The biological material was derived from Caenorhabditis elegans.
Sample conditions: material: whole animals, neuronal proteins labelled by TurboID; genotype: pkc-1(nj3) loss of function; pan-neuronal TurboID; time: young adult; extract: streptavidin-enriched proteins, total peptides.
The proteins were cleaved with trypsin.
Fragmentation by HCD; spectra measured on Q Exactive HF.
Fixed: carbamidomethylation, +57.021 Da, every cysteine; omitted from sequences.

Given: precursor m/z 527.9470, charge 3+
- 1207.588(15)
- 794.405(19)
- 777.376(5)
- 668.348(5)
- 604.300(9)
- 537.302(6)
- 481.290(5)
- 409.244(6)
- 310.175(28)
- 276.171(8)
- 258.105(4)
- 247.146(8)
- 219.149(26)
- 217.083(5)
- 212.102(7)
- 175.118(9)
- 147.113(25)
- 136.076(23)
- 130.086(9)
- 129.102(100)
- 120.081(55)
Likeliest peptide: VFKPNTTQEQVYK
Estimated confidence: firm
PTMs: none
Elemental formula: C72H112N18O22
Share of listed intensity explained: 94%
Bonds covered: 7 of 12
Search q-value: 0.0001
Source protein: Kinesin heavy chain (unc-116, P34540)
Stretches of unproven order: V1-F2, P4-T7, Q8-E9
Explained peaks: 147.113 is y1 +K, 310.175 is y2 +Y, 409.244 is y3 +V, 537.302 is y4 +Q, 794.405 is y6 +QE, 1207.588 is y10, 604.300 is y10++, 668.348 is y11++ +K, 247.146 is b2 +VF, 129.102 is y1-H2O, 130.086 is y1-NH3, 777.376 is y6-NH3, 219.149 is a2, 212.102 is int PN, 276.171 is int FK, 120.081 is F immonium, 136.076 is Y immonium